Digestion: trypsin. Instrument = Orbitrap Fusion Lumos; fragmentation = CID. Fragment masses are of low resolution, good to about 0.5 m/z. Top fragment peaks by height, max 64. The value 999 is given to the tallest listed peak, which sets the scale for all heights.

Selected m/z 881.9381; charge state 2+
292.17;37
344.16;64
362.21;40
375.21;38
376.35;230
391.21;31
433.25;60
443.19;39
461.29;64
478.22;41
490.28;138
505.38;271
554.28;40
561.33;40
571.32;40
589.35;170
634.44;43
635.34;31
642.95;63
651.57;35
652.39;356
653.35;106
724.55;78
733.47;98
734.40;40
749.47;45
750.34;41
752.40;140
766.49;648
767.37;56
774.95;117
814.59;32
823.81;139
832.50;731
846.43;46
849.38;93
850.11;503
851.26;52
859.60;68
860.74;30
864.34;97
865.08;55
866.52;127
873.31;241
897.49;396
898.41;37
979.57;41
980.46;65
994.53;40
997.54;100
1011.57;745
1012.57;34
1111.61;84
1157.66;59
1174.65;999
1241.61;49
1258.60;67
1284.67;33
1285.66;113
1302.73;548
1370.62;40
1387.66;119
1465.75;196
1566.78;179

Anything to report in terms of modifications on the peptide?
Yep: a TMT 6/10/11-plex tag on K12.

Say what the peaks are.
1174.65 -> y7, 1011.57 -> y6, 832.50 -> y11^2+, 766.49 -> y4, 1302.73 -> y8, 897.49 -> y5, 652.39 -> y3, 505.38 -> y2, 873.31 -> p-H2O^2+, 376.35 -> y1, 1465.75 -> y9, 1566.78 -> y10, 589.35 -> b5, 752.40 -> b6, 866.52 -> b7, 1387.66 -> b11, 774.95 -> y10-H2O^2+, 1285.66 -> y8-NH3, 653.35 -> y3 isotope, 997.54 -> b8, 733.47 -> y9^2+, 849.38 -> b7-NH3, 1111.61 -> b9, 1258.60 -> b10, 980.46 -> b8-NH3, 461.29 -> b4, 433.25 -> a4, 1157.66 -> y7-NH3, 767.37 -> y4 isotope, 1241.61 -> b10-NH3, 749.47 -> y4-NH3, 634.44 -> y3-H2O, 979.57 -> b8-H2O, 571.32 -> b5-H2O, 1370.62 -> b11-NH3, 994.53 -> y6-NH3, 561.33 -> a5, 443.19 -> b4-H2O, 898.41 -> y5 isotope, 1012.57 -> y6 isotope, 1284.67 -> y8-H2O

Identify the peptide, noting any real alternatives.
  VPTYQYNMNFEK[+229.1629], probability 99%

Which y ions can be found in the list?
y1, y2, y3, y4, y5, y6, y7, y8, y9, y10 and y11.

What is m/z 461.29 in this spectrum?
The ion b4 accounts for m/z 461.29: the first 4 residues (VPTY), charge 1+.